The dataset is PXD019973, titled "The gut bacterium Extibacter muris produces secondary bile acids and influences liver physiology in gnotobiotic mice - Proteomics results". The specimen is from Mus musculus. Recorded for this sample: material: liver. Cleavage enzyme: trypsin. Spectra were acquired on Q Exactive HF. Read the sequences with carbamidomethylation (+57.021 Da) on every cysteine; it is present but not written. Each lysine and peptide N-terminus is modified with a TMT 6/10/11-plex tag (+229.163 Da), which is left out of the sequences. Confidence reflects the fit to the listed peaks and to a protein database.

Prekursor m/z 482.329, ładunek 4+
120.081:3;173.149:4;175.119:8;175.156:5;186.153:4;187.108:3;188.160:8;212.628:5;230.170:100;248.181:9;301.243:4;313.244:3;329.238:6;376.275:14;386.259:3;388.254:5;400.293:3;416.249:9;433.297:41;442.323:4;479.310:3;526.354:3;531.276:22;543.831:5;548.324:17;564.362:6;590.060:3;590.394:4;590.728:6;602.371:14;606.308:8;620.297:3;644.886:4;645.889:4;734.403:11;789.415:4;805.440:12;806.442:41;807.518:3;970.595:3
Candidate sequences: {"VLKPAKPEK": "90%"}
Mods: only the fixed ones; Formula: C79[13C]16H164N16[15N]4O20; Theoretical neutral mass: 1925.2849 Da; Bond coverage: 5 of 8; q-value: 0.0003; Protein's organism: Mus musculus; Neutral mass: 1925.287 Da; Residues the ladder does not order: P4-K6, P7-E8
Ion assignments:
tag ion 230.170
a1 301.243
b1 329.238
y1 376.275
b3(2+) 400.293
b2 442.323
y6(2+) 564.362
y3 602.371